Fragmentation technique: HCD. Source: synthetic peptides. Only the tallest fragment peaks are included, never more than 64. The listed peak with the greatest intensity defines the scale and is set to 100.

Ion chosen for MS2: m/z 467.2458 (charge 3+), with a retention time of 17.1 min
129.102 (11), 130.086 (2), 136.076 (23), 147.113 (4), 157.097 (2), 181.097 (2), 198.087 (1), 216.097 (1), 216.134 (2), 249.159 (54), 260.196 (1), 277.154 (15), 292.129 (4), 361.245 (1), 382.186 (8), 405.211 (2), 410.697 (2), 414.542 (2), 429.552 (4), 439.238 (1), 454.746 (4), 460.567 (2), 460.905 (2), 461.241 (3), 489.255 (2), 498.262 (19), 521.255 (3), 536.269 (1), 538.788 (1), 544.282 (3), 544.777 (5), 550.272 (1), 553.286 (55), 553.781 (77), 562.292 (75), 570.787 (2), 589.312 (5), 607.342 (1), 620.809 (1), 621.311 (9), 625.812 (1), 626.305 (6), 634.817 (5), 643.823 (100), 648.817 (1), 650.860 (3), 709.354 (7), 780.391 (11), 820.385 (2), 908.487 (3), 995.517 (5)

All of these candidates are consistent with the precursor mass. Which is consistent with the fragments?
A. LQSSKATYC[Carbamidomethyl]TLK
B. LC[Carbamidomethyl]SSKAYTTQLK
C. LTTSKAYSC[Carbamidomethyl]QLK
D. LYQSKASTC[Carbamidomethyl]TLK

D, namely LYQSKASTC[Carbamidomethyl]TLK.

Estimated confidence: 99%
Labelled peaks: y1-H2O = 129.102 | y1-NH3 = 130.086 | Y immonium = 136.076 | y1 = 147.113 | int. QS-H2O = 198.087 | int. QS = 216.097 | int. SK = 216.134 | a2 = 249.159 | y2 = 260.196 | b2 = 277.154 | int. YQ = 292.129 | y3 = 361.245 | y7-NH3^2 = 382.186 | b3 = 405.211 | y11^3 = 429.552 | y8^2 = 454.746 | prec-H2O^3 = 461.241 | y9-H2O^2 = 489.255 | y9^2 = 498.262 | y10-H2O^2 = 553.286 | y10-NH3^2 = 553.781 | y10^2 = 562.292 | y11-H2O^2 = 634.817 | y11^2 = 643.823 | y6 = 709.354 | y7 = 780.391 | y8 = 908.487 | y9 = 995.517